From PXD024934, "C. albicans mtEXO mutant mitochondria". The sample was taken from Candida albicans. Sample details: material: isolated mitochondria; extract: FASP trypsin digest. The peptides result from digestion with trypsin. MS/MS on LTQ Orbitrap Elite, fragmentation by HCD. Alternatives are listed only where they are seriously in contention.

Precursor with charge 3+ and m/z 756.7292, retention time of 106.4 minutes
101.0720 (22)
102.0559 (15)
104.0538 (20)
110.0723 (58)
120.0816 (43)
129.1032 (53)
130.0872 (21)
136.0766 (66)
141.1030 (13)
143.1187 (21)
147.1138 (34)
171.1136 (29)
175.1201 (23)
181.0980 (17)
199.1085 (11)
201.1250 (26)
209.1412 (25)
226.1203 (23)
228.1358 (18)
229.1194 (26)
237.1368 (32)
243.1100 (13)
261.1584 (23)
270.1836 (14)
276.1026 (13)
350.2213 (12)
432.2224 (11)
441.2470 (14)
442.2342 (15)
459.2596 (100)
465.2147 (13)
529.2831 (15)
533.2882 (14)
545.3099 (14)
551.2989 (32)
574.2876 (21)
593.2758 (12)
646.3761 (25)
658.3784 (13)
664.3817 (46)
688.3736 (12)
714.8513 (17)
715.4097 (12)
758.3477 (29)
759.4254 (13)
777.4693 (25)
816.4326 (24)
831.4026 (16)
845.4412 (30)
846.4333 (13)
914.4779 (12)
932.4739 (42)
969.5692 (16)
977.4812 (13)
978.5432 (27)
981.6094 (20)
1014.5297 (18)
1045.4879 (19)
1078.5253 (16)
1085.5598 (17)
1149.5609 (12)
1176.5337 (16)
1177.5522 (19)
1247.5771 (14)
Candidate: HVINSIIGSGLNMSGTIDPTNK (prob. 99%)
PTMs: none | Molecular formula: C96H162N28O33S | Monoisotopic mass: 2267.1580 Da | Error: +3.4 ppm | Intensity explained: 58% | Species: Candida albicans | Observed mass: 2267.166 Da | Order not shown by the fragments: H1-V2, N4-S5, G8-G10, N12-M13, G15-I17, P19-T20
Ions assigned: 147.11 is y_1, 261.16 is y_2, 459.26 is y_4, 574.29 is y_5, 845.44 is y_8, 932.47 is y_9, 1177.55 is y_11, 237.14 is b_2, 350.22 is b_3, 551.30 is b_5, 664.38 is b_6, 777.47 is b_7, 978.54 is b_10, 129.10 is y_1-H2O, 130.09 is y_1-NH3, 441.25 is y_4-H2O, 442.23 is y_4-NH3, 533.29 is b_5-H2O, 646.38 is b_6-H2O, 209.14 is a_2, 143.12 is int(IG-CO), 171.11 is int(IG), 181.10 is int(PT-H2O), 199.11 is int(PT), 201.13 is int(SI), 228.14 is int(IN), 229.12 is int(ID), 276.10 is int(MSG), 104.05 is M immonium, 110.07 is H immonium